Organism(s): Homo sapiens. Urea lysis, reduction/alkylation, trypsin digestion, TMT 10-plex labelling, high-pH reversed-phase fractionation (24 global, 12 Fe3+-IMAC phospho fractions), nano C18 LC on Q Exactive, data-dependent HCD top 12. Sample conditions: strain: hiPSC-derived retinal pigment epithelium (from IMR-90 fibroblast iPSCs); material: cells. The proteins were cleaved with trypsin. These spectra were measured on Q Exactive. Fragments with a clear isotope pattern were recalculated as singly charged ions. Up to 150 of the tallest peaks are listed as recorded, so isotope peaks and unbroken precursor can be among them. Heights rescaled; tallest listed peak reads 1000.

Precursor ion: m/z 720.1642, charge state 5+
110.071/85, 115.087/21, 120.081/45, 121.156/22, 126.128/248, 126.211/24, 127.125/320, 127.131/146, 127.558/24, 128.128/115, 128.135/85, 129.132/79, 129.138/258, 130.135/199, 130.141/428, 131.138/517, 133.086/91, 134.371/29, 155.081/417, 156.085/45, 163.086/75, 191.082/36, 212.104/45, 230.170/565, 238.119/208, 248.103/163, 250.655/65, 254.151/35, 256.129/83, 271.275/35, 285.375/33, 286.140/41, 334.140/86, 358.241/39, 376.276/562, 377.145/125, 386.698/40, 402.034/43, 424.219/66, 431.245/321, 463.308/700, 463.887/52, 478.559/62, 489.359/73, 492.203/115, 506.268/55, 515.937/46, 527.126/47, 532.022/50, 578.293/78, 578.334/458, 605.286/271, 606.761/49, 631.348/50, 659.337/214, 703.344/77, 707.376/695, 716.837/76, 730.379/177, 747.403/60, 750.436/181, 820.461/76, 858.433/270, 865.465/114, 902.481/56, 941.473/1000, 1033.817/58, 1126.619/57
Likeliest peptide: [TMT6plex]-NSPMAQT[Phospho]PPC[Carbamidomethyl]HLPNIPGVTSPGTLIEDSK[TMT6plex]
Certainty: 85%
Not ruled out: something unlisted (prob. 15%)
Modified residues: a TMT 6/10/11-plex tag on the N-terminus, phosphorylation on T7, carbamidomethylation on C10 and a TMT 6/10/11-plex tag on K29 | Monoisotopic mass: 3595.7822 Da | Bond coverage: 9 of 28 | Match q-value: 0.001 | Protein match: Eukaryotic translation initiation factor 4E-binding protein 2 (EIF4EBP2, Q13542) | Location: 64-92
Peaks accounted for: b7-H3PO4 941.473, y2 463.308, y4 707.376, tag ion 230.170, y1 376.276, reporter ion 131.138, y3 578.334, reporter ion 130.141, internal PG 155.081, b2 431.245, reporter ion 127.125, internal PPC[Carbamidomethyl]HL 605.286, b6 858.433, reporter ion 129.138, reporter ion 126.128, b4 659.337, internal PGT-H2O 238.119, reporter ion 130.135, b5 730.379, reporter ion 127.131, reporter ion 128.128, internal PPC[Carbamidomethyl]H 492.203, reporter ion 128.135, imm H 110.071, internal PGT 256.129, reporter ion 129.132, y5 820.461, b11-H3PO4(2+) 716.837, a4 631.348, internal PG 13C 156.085, internal PN 212.104, internal TSP 286.140, internal PGV 254.151